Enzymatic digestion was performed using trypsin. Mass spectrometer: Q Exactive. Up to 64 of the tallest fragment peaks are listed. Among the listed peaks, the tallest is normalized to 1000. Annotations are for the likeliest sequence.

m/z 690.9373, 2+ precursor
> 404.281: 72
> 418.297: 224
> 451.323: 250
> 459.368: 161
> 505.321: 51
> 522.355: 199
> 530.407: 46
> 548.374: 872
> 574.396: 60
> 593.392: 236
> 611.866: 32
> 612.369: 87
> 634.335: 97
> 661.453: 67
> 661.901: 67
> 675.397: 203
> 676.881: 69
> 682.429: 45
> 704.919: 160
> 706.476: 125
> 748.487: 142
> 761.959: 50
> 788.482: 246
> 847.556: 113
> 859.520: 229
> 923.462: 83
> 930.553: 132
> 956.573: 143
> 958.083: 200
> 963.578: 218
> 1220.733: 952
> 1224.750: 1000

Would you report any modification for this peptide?
Yes, modified as follows: a TMTpro tag on the N-terminus and a TMTpro tag on K7.

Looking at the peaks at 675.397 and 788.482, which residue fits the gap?
Gap of 113.085 observed, consistent with residue mass 113.084 for leucine or isoleucine (L/I).

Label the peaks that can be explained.
451.323 y1, 522.355 y2, 593.392 y3, 706.476 y4, 963.578 y6, 418.297 b1, 675.397 b3, 788.482 b4, 859.520 b5, 930.553 b6, 682.429 precursor-NH3(2+)

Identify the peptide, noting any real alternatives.
* [TMTpro]-LEQLAAK[TMTpro], confident, 99%

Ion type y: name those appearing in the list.
y1, y2, y3, y4 and y6.

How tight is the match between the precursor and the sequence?
By calculation the m/z is 690.9389, which means an error of -2.4 ppm.

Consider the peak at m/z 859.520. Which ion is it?
The annotation at m/z 859.520 is b5, which stands for the first 5 residues (LEQLA), charge 1+.

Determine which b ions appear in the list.
b1, b3, b4, b5 and b6.